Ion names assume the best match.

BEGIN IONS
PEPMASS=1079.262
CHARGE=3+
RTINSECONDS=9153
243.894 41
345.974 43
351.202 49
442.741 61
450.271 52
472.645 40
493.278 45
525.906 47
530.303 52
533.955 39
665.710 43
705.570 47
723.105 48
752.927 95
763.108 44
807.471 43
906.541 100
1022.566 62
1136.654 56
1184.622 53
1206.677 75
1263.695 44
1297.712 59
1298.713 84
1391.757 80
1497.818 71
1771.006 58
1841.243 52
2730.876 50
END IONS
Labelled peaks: 351.202 -> y3 +FGK, 450.271 -> y4 +V, 1184.622 -> y11, 1297.712 -> y12 +L, 1497.818 -> y14 +SL, 807.471 -> b7, 906.541 -> b8 +V, 1206.677 -> b12, 1263.695 -> b13 +G, 1391.757 -> b14 +Q, 752.927 -> b15++ +I, 1298.713 -> b25-H2O++
Match: (+42.01)-AEPIRVVVTGAAGQIAYSLLYSIAKGDVFGK 90%
Elemental formula: C149H239N37O43
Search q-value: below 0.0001
Measured neutral mass: 3234.764 Da
Residues whose order the peaks leave open: A1-V7, T9-A12, A16-Y17, S18-L19, Y21-D27, F29-K31

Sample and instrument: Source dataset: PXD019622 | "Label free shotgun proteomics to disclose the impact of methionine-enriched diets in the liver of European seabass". The origin of the sample is Dicentrarchus labrax. Sample conditions: material: liver; time: 85 days of feeding. Peptides were produced with trypsin as the protease. The instrument in this experiment was Q Exactive.